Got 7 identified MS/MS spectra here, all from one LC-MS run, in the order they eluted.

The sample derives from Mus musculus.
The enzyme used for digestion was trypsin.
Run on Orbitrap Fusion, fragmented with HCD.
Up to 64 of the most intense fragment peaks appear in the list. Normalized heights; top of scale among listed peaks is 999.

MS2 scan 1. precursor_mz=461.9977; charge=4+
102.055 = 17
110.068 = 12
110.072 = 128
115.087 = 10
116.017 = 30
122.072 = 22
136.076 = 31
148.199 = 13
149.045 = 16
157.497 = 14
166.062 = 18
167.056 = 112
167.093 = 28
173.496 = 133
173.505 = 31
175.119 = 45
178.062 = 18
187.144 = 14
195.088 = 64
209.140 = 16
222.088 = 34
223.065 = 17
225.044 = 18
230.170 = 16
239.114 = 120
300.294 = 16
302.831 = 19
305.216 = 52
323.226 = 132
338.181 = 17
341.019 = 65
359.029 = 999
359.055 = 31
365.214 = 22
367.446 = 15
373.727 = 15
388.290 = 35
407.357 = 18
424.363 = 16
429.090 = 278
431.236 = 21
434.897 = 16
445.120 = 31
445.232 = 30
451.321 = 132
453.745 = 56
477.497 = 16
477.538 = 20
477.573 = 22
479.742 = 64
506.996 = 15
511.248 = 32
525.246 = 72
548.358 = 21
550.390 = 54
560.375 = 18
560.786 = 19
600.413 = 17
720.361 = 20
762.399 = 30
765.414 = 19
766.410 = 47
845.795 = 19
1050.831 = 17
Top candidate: (+304.21)-THVSC(+57.02)C(+57.02)VM(+15.99)VK(+304.21), probability 0.90
Theoretical neutral mass: 1843.9604 Da | Protein's organism: Mus musculus | Stretches of unproven order: H2-S4, V7-M8
Assigned peaks: 110.072 imm(H); 305.216 intact tag; 365.214 b4++; 445.232 b5++; 451.321 y1; 525.246 b6++; 550.390 y2; 720.361 y9++

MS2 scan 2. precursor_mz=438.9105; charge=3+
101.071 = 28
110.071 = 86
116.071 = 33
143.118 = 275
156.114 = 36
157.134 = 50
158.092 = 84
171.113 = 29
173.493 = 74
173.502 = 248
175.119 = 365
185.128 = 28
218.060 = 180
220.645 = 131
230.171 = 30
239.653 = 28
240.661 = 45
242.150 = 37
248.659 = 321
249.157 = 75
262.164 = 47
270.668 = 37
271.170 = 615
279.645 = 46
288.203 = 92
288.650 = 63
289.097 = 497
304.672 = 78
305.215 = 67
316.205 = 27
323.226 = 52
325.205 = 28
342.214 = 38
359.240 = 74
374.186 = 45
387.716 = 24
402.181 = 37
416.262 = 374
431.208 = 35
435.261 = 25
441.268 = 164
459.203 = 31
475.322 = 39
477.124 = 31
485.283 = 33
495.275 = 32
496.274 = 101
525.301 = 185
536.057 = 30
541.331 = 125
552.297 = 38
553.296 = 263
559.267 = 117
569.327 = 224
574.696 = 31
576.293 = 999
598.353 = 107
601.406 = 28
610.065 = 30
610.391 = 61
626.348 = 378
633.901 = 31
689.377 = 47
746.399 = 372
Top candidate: (+304.21)-TYGIC(+57.02)GAIR, probability 0.99
Theoretical neutral mass: 1313.7086 Da | Stretches of unproven order: T1-Y2
Assigned peaks: 143.118 GI-CO internal; 157.134 AI-CO internal; 158.092 y1-NH3; 171.113 GI internal; 175.119 y1; 185.128 AI internal; 218.060 C(+57.02)G internal; 242.150 GAI internal; 288.203 y2; 288.650 y5++; 289.097 C(+57.02)GA internal; 305.215 intact tag; 342.214 y3-NH3; 359.240 y3; 402.181 IC(+57.02)GA internal; 416.262 y4; 541.331 a2; 559.267 y5-NH3; 569.327 b2; 576.293 y5; 598.353 a3; 626.348 b3; 689.377 y6; 746.399 y7

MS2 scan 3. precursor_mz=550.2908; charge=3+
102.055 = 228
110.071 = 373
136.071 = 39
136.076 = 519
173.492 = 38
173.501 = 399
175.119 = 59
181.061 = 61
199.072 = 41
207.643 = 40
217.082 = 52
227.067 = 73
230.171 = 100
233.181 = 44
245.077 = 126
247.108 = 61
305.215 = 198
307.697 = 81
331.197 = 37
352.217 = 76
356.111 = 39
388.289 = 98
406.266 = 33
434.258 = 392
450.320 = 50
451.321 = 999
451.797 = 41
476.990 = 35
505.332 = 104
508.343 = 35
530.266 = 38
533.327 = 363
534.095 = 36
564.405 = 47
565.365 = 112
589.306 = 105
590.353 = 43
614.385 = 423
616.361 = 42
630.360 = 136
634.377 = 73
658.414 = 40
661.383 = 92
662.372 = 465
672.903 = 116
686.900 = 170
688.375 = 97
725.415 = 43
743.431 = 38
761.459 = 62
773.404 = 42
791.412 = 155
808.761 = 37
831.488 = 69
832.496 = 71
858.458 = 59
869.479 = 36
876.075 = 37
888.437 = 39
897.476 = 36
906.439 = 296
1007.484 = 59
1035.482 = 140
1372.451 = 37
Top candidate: (+304.21)-EVEEDEYK(+304.21), probability 0.99
Theoretical neutral mass: 1647.8489 Da | Protein's organism: Mus musculus | Stretches of unproven order: none
Assigned peaks: 102.055 imm(E); 136.076 imm(Y); 217.082 ED-CO internal; 227.067 ED-H2O internal; 245.077 ED internal; 305.215 intact tag; 307.697 y2++; 406.266 a1; 434.258 b1; 451.321 y1; 505.332 a2; 533.327 b2; 614.385 y2; 634.377 a3; 662.372 b3; 725.415 y3-H2O; 743.431 y3; 773.404 b4-H2O; 791.412 b4; 858.458 y4; 888.437 b5-H2O; 906.439 b5; 1007.484 a6; 1035.482 b6

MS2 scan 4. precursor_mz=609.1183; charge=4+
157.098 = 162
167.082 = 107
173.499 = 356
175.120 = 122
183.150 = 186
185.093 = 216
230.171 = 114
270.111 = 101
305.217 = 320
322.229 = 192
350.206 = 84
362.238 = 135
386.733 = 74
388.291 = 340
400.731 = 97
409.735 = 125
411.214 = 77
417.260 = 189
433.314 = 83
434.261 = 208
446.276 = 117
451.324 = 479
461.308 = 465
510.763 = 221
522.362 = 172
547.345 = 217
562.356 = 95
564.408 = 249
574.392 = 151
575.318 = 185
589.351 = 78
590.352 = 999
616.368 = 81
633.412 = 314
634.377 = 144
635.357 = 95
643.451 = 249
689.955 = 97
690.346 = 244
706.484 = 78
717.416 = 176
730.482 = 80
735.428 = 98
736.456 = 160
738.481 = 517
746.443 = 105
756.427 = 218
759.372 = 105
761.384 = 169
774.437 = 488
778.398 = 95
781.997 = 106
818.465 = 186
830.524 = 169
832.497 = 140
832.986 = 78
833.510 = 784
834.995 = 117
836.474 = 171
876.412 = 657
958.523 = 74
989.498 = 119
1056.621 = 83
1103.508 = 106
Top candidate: (+304.21)-GVEPSPSPIK(+304.21)PGDIK(+304.21), probability 0.99
Theoretical neutral mass: 2432.4460 Da | Protein's organism: Mus musculus | Stretches of unproven order: P4-S5, G12-D13
Assigned peaks: 157.098 PS-CO internal; 167.082 PS-H2O internal; 185.093 PS internal; 270.111 PGD internal; 305.217 intact tag; 362.238 b1; 417.260 y5++; 433.314 a2; 451.324 y1; 461.308 b2; 562.356 a3; 564.408 y2; 590.352 b3; 633.412 y6++; 643.451 PIK(+304.21) internal; 689.955 y7++; 730.482 SPIK(+304.21) internal; 736.456 y4; 738.481 y8++; 746.443 a5; 756.427 b5-H2O; 774.437 b5; 781.997 y9++; 830.524 y10++; 833.510 y5; 958.523 b7

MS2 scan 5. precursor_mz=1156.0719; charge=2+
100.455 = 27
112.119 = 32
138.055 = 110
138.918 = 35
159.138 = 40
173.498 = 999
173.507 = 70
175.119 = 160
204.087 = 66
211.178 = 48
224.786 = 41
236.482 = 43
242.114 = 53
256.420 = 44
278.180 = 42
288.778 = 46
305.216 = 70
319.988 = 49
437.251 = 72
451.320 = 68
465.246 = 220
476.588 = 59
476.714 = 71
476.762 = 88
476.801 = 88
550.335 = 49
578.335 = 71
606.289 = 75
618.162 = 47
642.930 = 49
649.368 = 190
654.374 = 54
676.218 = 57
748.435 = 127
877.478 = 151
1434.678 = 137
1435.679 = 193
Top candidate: (+304.21)-C(+57.02)IAVEPGNQWFVTGSADR, probability 0.90
Theoretical neutral mass: 2310.1388 Da | Protein's organism: Mus musculus | Stretches of unproven order: P6-V12, T13-D17
Assigned peaks: 175.119 y1; 305.216 intact tag; 437.251 a1; 465.246 b1; 550.335 a2; 578.335 b2; 606.289 y6; 649.368 b3; 748.435 b4; 877.478 b5; 1434.678 y13; 1435.679 y13 iso1

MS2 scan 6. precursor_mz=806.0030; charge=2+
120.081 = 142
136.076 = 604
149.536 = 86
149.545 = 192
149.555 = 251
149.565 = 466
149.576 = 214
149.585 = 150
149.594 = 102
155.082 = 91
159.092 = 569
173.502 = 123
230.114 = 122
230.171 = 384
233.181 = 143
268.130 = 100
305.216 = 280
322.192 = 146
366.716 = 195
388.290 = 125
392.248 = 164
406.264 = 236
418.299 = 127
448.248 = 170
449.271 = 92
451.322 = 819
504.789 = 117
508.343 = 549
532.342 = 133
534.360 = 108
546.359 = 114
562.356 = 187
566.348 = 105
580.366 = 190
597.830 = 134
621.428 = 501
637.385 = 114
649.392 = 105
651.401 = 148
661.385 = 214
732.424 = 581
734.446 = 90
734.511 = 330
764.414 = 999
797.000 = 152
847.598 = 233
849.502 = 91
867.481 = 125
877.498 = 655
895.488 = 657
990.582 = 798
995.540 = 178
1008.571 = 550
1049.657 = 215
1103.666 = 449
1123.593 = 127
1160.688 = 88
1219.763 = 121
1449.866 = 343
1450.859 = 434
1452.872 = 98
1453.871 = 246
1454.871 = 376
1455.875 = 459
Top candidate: (+304.21)-SGLSDIILGK(+304.21), probability 0.99
Theoretical neutral mass: 1609.9900 Da | Protein's organism: Mus musculus | Stretches of unproven order: none
Assigned peaks: 305.216 intact tag; 392.248 b1; 449.271 b2; 451.322 y1; 508.343 y2; 534.360 a3; 562.356 b3; 621.428 y3; 649.392 b4; 734.511 y4; 764.414 b5; 797.000 precursor-H2O++; 847.598 y5; 849.502 a6; 877.498 b6; 990.582 b7; 1049.657 y7; 1103.666 b8; 1160.688 b9; 1219.763 y9

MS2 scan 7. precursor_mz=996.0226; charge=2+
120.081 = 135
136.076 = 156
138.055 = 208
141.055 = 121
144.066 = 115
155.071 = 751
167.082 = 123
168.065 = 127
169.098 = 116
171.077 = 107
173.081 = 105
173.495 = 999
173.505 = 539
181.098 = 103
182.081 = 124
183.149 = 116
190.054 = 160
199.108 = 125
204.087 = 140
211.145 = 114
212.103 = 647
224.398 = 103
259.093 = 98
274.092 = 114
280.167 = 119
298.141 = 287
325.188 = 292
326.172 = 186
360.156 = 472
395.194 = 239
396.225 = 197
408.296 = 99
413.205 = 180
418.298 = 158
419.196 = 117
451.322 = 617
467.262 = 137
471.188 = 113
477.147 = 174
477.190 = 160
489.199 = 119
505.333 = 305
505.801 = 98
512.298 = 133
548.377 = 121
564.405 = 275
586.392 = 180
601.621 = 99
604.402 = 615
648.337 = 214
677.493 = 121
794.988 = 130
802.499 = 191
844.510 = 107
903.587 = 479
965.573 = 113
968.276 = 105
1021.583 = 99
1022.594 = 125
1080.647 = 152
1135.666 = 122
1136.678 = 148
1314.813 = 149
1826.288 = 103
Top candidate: (+42.01)-M(+15.99)EPFDPAELPELLK(+304.21), probability 0.90
Theoretical neutral mass: 1990.0294 Da | Protein's organism: Mus musculus | Stretches of unproven order: E2-L9, P10-E11
Assigned peaks: 120.081 imm(F); 190.054 b1; 451.322 y1; 564.405 y2; 677.493 y3; 903.587 y5